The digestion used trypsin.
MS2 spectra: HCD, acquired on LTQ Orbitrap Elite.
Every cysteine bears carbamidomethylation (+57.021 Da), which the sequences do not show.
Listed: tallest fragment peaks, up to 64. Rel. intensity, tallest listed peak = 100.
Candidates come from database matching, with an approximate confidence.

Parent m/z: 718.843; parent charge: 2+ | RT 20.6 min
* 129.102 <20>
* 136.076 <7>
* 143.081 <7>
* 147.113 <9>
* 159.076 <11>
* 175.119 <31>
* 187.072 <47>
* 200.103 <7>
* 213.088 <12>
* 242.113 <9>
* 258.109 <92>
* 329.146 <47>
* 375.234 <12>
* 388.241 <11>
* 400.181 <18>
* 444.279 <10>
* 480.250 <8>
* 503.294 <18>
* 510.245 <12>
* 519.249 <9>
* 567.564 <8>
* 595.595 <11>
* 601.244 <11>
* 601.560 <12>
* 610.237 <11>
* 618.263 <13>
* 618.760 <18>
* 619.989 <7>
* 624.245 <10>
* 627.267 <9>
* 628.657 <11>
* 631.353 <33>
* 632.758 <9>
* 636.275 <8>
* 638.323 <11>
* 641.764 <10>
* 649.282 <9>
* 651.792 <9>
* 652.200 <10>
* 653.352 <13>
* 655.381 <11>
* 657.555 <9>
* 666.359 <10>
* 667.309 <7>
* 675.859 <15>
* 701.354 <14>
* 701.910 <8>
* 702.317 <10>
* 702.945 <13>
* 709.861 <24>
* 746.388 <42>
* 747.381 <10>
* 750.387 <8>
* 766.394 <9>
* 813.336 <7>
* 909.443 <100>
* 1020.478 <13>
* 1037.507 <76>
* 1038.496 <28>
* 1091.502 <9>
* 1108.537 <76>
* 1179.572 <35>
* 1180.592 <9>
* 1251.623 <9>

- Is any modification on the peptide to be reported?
  No modifications to list.

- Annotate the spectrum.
  y1 +R (175.12) | y3 +SL (375.23) | y5 +GA (503.29) | y6 +Q (631.35) | y7 +D (746.39) | y8 +Y (909.44) | y9 +Q (1037.51) | y9++ (519.25) | y10 +A (1108.54) | y11 +A (1179.57) | b2 +DA (187.07) | b3 +A (258.11) | b4 +A (329.15) | b5 +A (400.18) | y9-NH3 (1020.48) | y9-H2O++ (510.25) | y10-NH3 (1091.50) | a2 (159.08) | internal AA (143.08) | internal AQ (200.10) | Y immonium (136.08)

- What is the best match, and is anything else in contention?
  DAAAAQYDQGASLR (almost certain, 99%)